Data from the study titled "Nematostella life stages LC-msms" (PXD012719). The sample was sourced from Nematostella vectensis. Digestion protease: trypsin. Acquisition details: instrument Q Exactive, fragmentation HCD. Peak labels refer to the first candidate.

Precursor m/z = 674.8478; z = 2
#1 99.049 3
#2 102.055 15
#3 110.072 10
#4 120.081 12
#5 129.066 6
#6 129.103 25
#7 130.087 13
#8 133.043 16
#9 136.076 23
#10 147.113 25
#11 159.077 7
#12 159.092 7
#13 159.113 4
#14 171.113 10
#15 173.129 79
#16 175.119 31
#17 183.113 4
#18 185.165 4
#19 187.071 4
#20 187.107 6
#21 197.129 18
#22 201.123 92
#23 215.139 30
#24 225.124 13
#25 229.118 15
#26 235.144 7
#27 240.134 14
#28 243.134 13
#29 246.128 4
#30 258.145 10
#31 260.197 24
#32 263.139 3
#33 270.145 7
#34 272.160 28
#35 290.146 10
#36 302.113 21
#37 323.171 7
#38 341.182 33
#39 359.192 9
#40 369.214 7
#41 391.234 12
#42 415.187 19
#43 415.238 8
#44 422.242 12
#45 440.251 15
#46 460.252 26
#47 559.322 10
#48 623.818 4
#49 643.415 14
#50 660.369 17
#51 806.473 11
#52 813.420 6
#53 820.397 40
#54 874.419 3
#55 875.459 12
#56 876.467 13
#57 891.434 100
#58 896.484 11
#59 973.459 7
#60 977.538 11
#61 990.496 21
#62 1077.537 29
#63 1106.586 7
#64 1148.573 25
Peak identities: 891.43 is y8+, 201.12 is b2+, 173.13 is a2+, 820.40 is y7+, 341.18 is b4-H2O+, 175.12 is y1+, 1077.54 is y10+, 272.16 is b3+, 460.25 is y4+, 1148.57 is y11+, 990.50 is y9+, 660.37 is y6+, 133.04 is immonium C(cam), 440.25 is b5-H2O+, 229.12 is int. ID, 240.13 is int. ASV-H2O, 290.15 is y2+, 258.15 is int. ASV, 559.32 is y5+, 171.11 is int. VA, 359.19 is b4+, 159.08 is int. AS, 187.11 is int. SV, 183.11 is b2-H2O+, 159.11 is int. SV-CO
Possible peptides:
  SLASVAC[+57.0215]TVGIDR | 0.99
Molecular formula: C55H97N17O20S
Theoretical neutral mass: 1347.6816 Da
Mass error: -0.4 ppm
Explained intensity: 59%
Backbone bonds with an ion: 10 of 12
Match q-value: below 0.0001
Source protein: Tubulin-specific chaperone D (NEMVEDRAFT_v1g123924, A7SMP4)
Protein's organism: Nematostella vectensis
Order not fixed by the main ion series: S1-L2, G10-I11